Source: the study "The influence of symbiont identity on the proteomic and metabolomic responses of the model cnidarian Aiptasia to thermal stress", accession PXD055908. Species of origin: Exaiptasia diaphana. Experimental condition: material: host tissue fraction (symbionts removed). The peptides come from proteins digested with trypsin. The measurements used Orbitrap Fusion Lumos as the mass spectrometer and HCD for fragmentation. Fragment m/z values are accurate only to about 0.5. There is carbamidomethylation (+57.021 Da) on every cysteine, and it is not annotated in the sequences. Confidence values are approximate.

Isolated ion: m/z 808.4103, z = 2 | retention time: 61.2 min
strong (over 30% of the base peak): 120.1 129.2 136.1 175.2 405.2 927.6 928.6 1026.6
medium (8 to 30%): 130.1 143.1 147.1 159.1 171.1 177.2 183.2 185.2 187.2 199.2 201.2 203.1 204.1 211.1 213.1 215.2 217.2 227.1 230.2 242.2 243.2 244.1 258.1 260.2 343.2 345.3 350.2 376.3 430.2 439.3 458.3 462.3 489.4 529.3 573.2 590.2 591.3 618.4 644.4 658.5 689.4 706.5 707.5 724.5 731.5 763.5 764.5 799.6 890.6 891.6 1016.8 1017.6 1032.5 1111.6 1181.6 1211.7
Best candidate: CPFGQVPVLELGDGK
Probability: 99%
PTMs: only the fixed ones
Error: -0.9 ppm
Intensity explained: 43%
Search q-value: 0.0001
Order not fixed by the main ion series: C1-P2, P7-V8, G12-D13
Fragment ions:
120.1	imm F
129.2	y1-H2O
147.1	y1
187.2	y2-NH3
204.1	y2
230.2	a2
258.1	b2
376.3	y4
405.2	b3
462.3	b4
489.4	y5
573.2	b5-NH3
590.2	b5
618.4	y6
689.4	b6
731.5	y7
799.6	p-H2O++
927.6	y9
928.6	y9 M+1
1026.6	y10
1211.7	y12